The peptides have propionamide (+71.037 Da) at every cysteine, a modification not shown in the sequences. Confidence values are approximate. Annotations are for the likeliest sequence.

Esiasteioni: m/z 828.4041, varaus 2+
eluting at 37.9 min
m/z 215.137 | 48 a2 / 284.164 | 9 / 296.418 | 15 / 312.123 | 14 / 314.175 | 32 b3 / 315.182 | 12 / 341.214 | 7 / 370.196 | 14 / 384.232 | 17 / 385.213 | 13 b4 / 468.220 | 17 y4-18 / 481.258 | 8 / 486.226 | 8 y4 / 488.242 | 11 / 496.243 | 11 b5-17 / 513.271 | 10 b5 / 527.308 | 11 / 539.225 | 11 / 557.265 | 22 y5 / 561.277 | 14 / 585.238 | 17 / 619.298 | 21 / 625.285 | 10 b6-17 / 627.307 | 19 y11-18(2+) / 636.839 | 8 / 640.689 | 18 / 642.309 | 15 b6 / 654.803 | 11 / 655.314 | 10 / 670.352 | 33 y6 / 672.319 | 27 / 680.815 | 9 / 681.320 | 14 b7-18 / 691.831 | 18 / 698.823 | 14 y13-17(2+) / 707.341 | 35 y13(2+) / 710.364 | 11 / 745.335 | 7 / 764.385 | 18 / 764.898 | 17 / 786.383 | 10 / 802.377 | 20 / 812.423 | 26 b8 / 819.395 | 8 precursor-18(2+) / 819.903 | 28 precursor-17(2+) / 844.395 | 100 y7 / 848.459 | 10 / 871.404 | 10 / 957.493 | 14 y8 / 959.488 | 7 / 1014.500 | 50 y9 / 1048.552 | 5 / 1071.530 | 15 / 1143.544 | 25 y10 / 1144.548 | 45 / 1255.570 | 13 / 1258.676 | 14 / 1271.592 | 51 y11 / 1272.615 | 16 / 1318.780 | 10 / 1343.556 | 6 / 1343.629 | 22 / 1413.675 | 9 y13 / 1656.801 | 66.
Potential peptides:
  ELAAQEGLCIAHSDK (confidence 0.99)
Calculated mass: 1654.7985 Da; Precursor mass error: -2.9 ppm; Matched intensity: 50%; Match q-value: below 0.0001; Taxon: Homo sapiens; Residues whose order the peaks leave open: E1-L2, H12-K15

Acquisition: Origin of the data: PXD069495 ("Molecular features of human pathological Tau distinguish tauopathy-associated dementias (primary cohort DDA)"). Sample origin: Homo sapiens. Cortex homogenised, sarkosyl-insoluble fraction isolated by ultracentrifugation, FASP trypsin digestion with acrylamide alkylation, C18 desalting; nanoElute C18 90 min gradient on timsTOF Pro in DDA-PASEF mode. Experimental condition: material: cerebral cortex; clinical group: Alzheimer disease; extract: sarkosyl-insoluble fraction. Digest: trypsin. Spectra from timsTOF Pro.